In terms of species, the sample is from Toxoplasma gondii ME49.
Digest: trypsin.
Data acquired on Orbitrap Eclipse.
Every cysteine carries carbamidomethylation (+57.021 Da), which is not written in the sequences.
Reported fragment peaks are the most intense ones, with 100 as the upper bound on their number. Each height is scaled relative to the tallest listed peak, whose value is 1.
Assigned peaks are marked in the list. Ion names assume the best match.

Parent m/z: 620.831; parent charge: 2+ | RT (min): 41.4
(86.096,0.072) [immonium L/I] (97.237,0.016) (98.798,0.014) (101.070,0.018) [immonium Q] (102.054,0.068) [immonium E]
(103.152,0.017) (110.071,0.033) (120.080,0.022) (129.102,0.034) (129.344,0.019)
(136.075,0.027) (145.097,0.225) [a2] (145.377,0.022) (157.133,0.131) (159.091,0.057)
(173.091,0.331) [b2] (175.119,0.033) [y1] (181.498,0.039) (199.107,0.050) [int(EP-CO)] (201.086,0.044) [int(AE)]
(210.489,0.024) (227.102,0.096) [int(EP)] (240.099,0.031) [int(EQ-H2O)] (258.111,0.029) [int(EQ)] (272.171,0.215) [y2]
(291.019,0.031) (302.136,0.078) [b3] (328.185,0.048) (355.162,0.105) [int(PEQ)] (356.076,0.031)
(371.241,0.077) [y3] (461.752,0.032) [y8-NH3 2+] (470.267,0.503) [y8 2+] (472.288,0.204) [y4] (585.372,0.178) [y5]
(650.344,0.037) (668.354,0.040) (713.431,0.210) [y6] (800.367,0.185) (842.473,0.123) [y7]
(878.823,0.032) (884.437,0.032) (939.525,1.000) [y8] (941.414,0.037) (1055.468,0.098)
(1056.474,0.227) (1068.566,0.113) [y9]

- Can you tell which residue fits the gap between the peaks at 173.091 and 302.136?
  With a residue mass of 129.043, glutamate (E) matches the gap of 129.045.

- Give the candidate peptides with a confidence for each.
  {"TAEPEQLTVPR": "99%"}

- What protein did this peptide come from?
  Coatomer subunit beta (Q9U4N3), residues 373 to 383; it is shared, with other genes numbering 1.

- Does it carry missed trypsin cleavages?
  There are none.

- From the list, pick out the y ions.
  y1, y2, y3, y4, y5, y6, y7, y8 and y9.